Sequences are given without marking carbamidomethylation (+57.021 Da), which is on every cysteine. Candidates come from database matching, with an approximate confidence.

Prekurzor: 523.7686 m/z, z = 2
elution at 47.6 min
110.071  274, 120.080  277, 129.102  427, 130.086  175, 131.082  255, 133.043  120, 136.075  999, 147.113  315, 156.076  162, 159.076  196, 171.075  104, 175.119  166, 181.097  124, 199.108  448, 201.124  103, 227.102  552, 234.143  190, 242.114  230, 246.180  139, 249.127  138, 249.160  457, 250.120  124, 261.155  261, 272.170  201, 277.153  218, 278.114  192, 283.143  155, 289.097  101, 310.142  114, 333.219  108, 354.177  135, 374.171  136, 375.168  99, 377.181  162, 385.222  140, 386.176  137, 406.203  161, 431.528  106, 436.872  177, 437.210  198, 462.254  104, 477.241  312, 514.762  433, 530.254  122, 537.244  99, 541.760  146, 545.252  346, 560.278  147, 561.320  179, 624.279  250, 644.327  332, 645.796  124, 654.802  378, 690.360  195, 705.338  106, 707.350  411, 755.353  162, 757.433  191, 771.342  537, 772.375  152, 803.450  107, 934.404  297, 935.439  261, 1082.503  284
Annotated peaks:
* 147.11 = y1 +K
* 234.14 = y2 +S
* 333.22 = y3 +V
* 462.25 = y4 +E
* 561.32 = y5 +V
* 690.36 = y6 +E
* 803.45 = y7 +L
* 129.10 = y1-H2O
* 130.09 = y1-NH3
* 514.76 = precursor-H2O++
Candidates, best first:
  QDLEVEVSK [probable]
Modifications: none
Molecular formula: C44H75N11O18
Calculated mass: 1045.5292 Da
Precursor error: -6.2 ppm
Intensity explained: 15%
Bond coverage: 7 of 8
Observed mass: 1045.523 Da
Order not shown by the fragments: Q1-D2
Further peaks fit a co-eluting peptide: IYFM(+15.99)AGSSR/2 at m/z 524.25, with y1 175.12, b2 277.15, y4 406.20, y5 477.24, y6 624.28, y7 771.34, y8 934.40

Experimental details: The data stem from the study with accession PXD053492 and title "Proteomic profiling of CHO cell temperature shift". Biological source: Cricetulus griseus. Sample details: strain: CHO-K1 (monoclonal antibody producing); material: cells; medium: SFM-II; treatment: temperature shift to 31 °C. Peptides were produced with trypsin as the protease. Acquired on Orbitrap Eclipse with HCD.